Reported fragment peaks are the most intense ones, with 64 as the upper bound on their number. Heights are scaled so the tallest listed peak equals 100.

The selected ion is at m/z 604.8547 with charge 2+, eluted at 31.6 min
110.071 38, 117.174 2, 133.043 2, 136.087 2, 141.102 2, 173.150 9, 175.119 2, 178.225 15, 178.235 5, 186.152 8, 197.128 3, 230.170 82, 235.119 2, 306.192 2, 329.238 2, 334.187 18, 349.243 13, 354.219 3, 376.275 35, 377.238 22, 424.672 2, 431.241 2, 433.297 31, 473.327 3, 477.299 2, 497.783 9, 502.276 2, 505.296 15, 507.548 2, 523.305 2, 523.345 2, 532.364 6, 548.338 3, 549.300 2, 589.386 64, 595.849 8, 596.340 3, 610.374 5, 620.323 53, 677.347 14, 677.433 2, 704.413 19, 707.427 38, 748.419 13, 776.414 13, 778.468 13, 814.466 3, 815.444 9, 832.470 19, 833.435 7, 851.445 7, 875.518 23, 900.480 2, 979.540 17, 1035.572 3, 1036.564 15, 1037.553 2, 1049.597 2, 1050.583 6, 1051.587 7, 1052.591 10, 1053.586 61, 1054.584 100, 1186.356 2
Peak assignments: 376.275: y1, 433.297: y2, 532.364: y3, 589.386: y4, 704.413: y5, 832.470: y6, 377.238: b1, 505.296: b2, 620.323: b3, 677.347: b4, 776.414: b5, 833.435: b6, 814.466: y6-H2O, 815.444: y6-NH3, 349.243: a1, 477.299: a2, 748.419: a5, 595.849: parent-H2O++, 596.340: parent-NH3++, 230.170: tag ion
Possible peptides:
1) [+229.1629]-FQDGVGK[+229.1629]	99%
Mods: a TMT 6/10/11-plex tag on the N-terminus and a TMT 6/10/11-plex tag on K7
Elemental formula: C49[13C]8H91N11[15N]2O15
Monoisotopic mass: 1207.6967 Da
Precursor error: -1.5 ppm
Matched intensity: 48%
Cleavages seen: 6 of 6
From protein: Peroxisomal carnitine O-octanoyltransferase (Crot, P11466)
Position in protein: 58-64
Species: Rattus norvegicus
Order not shown by the fragments: none

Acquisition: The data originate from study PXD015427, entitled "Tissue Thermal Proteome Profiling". The origin of the sample is Rattus norvegicus. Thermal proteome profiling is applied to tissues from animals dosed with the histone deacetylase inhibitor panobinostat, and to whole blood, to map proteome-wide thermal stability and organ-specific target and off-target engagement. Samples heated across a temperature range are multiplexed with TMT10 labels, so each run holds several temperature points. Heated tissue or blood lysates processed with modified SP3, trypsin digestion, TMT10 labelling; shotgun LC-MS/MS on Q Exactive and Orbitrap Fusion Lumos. Cleaved with trypsin. The experiment used HCD for fragmentation.